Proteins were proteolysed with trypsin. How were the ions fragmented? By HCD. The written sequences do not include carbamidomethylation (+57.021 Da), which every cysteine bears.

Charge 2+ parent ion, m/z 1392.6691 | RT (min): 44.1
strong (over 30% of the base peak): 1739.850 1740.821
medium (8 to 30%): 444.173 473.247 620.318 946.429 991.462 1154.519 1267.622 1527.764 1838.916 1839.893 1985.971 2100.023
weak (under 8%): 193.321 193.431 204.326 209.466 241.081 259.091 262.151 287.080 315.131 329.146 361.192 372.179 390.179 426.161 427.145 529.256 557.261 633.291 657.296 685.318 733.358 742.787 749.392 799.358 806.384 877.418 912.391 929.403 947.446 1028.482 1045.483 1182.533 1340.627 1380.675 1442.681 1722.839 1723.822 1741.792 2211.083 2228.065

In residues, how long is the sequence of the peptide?
It has 24 residues.

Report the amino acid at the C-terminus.
Arginine (R)

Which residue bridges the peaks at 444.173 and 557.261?
The spacing comes out at 113.088. That corresponds to leucine or isoleucine (L/I), residue mass 113.084.

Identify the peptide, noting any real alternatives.
  NAEEIQNFVPDFIIYNAGEFPSNR (confident)

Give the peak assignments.
473.25 is y4 | 620.32 is y5 | 806.38 is y7 | 877.42 is y8 | 991.46 is y9 | 1154.52 is y10 | 1267.62 is y11 | 1380.68 is y12 | 1527.76 is y13 | 1739.85 is y15 | 1838.92 is y16 | 1985.97 is y17 | 2100.02 is y18 | 2228.07 is y19 | 315.13 is b3 | 444.17 is b4 | 557.26 is b5 | 685.32 is b6 | 799.36 is b7 | 946.43 is b8 | 1045.48 is b9 | 1722.84 is y15-NH3 | 2211.08 is y19-NH3 | 426.16 is b4-H2O | 427.15 is b4-NH3 | 929.40 is b8-NH3 | 1028.48 is b9-NH3 | 241.08 is EE-H2O internal | 259.09 is EE internal | 372.18 is EEI internal | 390.18 is QNF internal | 749.39 is PDFIIY internal